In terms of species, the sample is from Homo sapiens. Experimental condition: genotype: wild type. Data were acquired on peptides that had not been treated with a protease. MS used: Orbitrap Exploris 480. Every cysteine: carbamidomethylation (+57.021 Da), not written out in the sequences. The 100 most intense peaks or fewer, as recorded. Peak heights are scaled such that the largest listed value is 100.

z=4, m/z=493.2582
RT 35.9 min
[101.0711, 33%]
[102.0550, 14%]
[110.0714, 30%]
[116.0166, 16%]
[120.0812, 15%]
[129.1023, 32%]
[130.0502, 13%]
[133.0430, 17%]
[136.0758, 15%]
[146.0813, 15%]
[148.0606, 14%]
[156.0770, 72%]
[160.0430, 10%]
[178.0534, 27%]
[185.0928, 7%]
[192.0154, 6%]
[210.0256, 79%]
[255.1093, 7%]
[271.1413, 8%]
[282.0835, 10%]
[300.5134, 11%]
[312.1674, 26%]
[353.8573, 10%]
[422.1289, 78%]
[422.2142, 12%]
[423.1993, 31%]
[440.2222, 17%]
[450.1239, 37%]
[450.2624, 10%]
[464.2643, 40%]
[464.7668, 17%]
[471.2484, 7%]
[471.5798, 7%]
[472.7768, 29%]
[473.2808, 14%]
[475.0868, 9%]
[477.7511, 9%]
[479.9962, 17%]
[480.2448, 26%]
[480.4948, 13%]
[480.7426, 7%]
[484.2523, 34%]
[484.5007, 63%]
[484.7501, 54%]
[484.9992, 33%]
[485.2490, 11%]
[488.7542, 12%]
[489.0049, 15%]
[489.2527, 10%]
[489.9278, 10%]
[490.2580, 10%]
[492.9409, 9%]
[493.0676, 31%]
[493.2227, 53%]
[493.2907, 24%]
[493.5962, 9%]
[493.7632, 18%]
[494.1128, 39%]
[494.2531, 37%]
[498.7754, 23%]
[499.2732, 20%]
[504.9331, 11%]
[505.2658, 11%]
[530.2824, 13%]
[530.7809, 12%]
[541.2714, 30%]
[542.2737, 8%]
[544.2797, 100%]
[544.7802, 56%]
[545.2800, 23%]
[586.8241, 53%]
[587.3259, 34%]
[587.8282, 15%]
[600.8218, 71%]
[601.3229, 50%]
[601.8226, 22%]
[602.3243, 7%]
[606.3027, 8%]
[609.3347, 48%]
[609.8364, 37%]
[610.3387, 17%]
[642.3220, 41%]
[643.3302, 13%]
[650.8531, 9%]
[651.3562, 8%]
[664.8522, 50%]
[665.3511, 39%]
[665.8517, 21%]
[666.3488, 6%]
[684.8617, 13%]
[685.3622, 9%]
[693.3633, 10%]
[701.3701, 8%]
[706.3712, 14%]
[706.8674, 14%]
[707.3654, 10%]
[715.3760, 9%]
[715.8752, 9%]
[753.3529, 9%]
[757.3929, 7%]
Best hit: LRELRCVCLQTTQGVH
How sure: 99%
Calculated monoisotopic mass: 1968.9986 Da
Precursor error: +2.6 ppm
Cleavages seen: 8 of 15
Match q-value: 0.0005
What each peak is: 544.2797 -> b8²⁺ | 156.0770 -> y1 | 600.8218 -> b9²⁺ | 544.7802 -> b8²⁺ iso1 | 664.8522 -> b10²⁺ | 601.3229 -> b9²⁺ iso1 | 642.3220 -> y6 | 464.2643 -> b7²⁺ | 665.3511 -> b10²⁺ iso1 | 101.0711 -> immonium Q | 423.1993 -> y4-NH3 | 541.2714 -> y5 | 110.0714 -> immonium H | 312.1674 -> y3 | 545.2800 -> b8²⁺ iso2 | 601.8226 -> b9²⁺ iso2 | 665.8517 -> b10²⁺ iso2 | 464.7668 -> b7²⁺ iso1 | 440.2222 -> y4 | 133.0430 -> immonium C(cam) | 489.0049 -> precursor-NH3⁴⁺ | 102.0550 -> immonium E | 706.8674 -> b11-NH3²⁺ | 706.3712 -> b11-H2O²⁺ | 643.3302 -> y6 iso1 | 422.2142 -> y4-H2O | 488.7542 -> precursor-H2O⁴⁺ | 489.2527 -> precursor-NH3⁴⁺ iso1 | 707.3654 -> b11-NH3²⁺ iso1 | 715.3760 -> b11²⁺ | 753.3529 -> y7-NH3 | 715.8752 -> b11²⁺ iso1 | 542.2737 -> y5 iso1 | 271.1413 -> y5²⁺ | 602.3243 -> b9²⁺ iso3 | 757.3929 -> b12-NH3²⁺ | 666.3488 -> b10²⁺ iso3